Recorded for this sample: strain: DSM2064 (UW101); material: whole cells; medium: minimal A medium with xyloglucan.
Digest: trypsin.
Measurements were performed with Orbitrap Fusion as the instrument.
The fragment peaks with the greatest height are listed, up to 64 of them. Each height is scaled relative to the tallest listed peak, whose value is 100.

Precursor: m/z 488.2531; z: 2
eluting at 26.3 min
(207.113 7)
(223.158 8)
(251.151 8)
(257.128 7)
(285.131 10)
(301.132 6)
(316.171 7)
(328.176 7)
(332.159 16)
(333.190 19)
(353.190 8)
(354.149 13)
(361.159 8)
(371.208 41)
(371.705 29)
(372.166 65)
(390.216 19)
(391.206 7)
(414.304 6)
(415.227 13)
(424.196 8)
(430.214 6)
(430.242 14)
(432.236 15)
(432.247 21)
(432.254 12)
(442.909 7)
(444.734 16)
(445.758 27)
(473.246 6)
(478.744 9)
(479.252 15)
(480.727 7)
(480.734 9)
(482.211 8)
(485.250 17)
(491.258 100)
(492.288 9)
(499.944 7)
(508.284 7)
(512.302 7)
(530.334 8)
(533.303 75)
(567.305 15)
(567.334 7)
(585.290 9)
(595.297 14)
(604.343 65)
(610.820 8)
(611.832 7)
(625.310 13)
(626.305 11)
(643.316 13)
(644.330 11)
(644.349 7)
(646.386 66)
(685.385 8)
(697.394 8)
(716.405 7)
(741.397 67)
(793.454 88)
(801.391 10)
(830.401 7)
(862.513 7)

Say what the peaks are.
333.190 is y2 +WK; 390.216 is y3 +G; 491.258 is y4 +T; 604.343 is y5 +I; 741.397 is y6 +H; 371.208 is y6^2; 444.734 is y7^2 +F; 372.166 is b3 +SFH; 485.250 is b4 +I; 643.316 is b6 +TG; 473.246 is y4-18; 354.149 is b3-18; 625.310 is b6-18; 207.113 is a2; 479.252 is prec-18^2; 251.151 is int HI; 285.131 is int FH

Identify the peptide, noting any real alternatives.
SFHITGWK
Certainty: secure, 99%
Other contenders: nothing close

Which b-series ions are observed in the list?
b3, b4 and b6.

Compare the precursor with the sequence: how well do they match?
The error is -5.9 ppm relative to the theoretical m/z of 488.2560.

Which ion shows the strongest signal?
For m/z 491.258, the assignment is y4: the last 4 residues (TGWK), charge 1+.